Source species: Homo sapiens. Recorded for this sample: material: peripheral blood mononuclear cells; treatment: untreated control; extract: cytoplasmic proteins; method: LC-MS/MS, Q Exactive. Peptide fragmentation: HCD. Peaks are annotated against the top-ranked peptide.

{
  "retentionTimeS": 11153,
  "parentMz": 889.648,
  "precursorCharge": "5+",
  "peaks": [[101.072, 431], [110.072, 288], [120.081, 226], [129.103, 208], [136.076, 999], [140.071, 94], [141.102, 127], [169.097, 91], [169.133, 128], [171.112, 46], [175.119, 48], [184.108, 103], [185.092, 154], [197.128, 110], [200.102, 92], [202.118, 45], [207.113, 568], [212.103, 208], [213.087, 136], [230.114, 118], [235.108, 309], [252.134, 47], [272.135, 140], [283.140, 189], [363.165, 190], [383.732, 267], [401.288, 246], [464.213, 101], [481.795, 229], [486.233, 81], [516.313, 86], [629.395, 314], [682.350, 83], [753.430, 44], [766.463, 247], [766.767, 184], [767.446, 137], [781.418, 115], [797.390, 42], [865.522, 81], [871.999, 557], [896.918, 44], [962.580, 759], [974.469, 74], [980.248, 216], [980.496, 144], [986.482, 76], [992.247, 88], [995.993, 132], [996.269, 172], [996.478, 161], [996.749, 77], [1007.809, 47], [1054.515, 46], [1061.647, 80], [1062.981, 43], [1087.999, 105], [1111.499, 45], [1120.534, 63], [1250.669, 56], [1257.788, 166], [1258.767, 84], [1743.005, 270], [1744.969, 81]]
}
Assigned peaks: 101.072: imm Q | 110.072: imm H | 120.081: imm F | 136.076: imm Y | 141.102: int. PA-CO | 169.097: int. PA | 169.133: int. PV-CO | 171.112: int. VA | 185.092: int. DP-CO | 197.128: int. PV | 200.102: int. AQ | 202.118: int. QT-CO | 207.113: a(2) | 212.103: int. QT-H2O | 213.087: int. DP | 230.114: int. QT | 235.108: b(2) | 272.135: int. RD | 283.140: int. PAN | 363.165: b(3) | 383.732: y(6)++ | 401.288: y(3) | 464.213: b(4) | 481.795: y(8)++ | 486.233: int. PPQY | 516.313: y(4) | 629.395: y(5) | 766.463: y(6) | 766.767: y(19)+++ | 865.522: y(7) | 871.999: y(15)++ | 962.580: y(8) | 1061.647: y(9) | 1257.788: y(11) | 1743.005: y(15)
Best match: YAQTPANM[+15.9949]FYIVAC[+57.0215]DNRDQRRDPPQYPVVPVHLDRII (0.90)
PTMs: oxidation on M8 and carbamidomethylation on C14 | Chemical formula: C197H303N57O57S2 | Calculated monoisotopic mass: 4443.2005 Da | Share of listed intensity explained: 76% | Cleavages seen: 13 of 36 | Source protein: Non-secretory ribonuclease (RNASE2, P10153) | Residues: 125-161 | Organism: Homo sapiens | Observed mass: 4443.204 Da | Order taken from the database: Y1-A2, P5-D18, Q19-D22, P23-Y26, P27-V28, R35-I37